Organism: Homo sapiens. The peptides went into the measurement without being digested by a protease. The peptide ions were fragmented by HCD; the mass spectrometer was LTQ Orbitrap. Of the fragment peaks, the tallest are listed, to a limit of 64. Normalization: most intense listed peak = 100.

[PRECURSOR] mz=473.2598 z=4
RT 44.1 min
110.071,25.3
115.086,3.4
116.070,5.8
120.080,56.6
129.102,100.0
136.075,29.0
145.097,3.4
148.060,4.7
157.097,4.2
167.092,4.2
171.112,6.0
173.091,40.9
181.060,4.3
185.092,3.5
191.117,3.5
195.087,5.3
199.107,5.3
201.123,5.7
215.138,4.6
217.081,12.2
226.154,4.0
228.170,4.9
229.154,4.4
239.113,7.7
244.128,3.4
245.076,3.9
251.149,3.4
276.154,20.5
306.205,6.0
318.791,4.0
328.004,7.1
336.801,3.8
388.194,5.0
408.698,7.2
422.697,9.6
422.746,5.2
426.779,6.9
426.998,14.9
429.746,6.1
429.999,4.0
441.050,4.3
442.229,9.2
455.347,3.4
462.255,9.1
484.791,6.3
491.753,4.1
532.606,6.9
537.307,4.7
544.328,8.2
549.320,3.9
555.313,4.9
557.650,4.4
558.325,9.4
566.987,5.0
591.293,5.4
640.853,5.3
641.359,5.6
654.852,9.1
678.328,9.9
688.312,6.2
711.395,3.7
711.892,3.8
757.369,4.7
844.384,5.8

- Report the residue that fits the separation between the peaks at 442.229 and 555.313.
  The spacing comes out at 113.084. That corresponds to leucine or isoleucine (L/I), residue mass 113.084.

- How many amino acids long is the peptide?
  The peptide has 17 residues.

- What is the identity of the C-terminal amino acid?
  E (glutamate).

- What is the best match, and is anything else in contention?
  TPKDIKLTAFPSESVKE - 0.99

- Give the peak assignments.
  y1 at 148.060, y2 at 276.154, y4 at 462.255, y5 at 591.293, y6 at 678.328, y7^2 at 388.194, b2 at 199.107, b4 at 442.229, b5 at 555.313, b9^2 at 484.791, b10^2 at 558.325, y7-H2O at 757.369, b5-H2O at 537.307, b10-H2O^2 at 549.320, b12-H2O^2 at 641.359, a2 at 171.112, immonium F at 120.080

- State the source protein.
  Vascular cell adhesion protein 1 (VCAM1, P19320), residues 599 to 615.